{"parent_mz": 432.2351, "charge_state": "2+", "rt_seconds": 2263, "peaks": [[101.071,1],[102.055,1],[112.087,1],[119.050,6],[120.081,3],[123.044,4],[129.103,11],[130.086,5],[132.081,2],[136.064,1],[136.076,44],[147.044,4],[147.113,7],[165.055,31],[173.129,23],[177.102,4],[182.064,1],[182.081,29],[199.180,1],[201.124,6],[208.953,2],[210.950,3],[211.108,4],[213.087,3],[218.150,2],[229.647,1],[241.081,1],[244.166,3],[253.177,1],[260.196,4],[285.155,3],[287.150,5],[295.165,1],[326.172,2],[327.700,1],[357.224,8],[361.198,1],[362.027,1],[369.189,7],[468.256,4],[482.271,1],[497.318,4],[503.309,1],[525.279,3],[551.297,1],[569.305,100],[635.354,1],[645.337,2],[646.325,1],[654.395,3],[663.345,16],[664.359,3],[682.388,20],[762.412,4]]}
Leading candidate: TVRPDLY 95%
Mods: none | Explained intensity: 69% | Backbone bonds with an ion: 5 of 6 | From protein: Electron transfer flavoprotein subunit alpha (etfA3, Q18AQ5) | Protein positions: 263-269 | Cleavage: one end was not made by the enzyme | Residues the ladder does not order: P4-D5
Assignments: imm R-NH3 at 112.087; imm Y at 136.076; a2 at 173.129; y1 at 182.081; b2 at 201.124; int. PD at 213.087; b5^2+ at 285.155; y2 at 295.165; int. PDL at 326.172; b3 at 357.224; int. RPD at 369.189; int. VRPD at 468.256; int. RPDL at 482.271; b5-H2O at 551.297; b5 at 569.305; y5-H2O at 645.337; y5-NH3 at 646.325; a6 at 654.395; y5 at 663.345; b6 at 682.388; y6 at 762.412

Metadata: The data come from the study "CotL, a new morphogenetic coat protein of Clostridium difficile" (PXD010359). The sample comes from Clostridioides difficile 630. The study characterises CotL, a spore coat protein of Clostridioides difficile needed for assembly of the spore coat and exosporium. Shotgun proteomics of purified spores was used to identify spore proteins. Only one run, from strain 630 spores, is deposited here. Conditions of this sample: strain: 630; material: spores; extract: total spore proteins, urea 8 M. Proteolytic enzyme: trypsin. Which instrument and fragmentation? Q Exactive HF and HCD.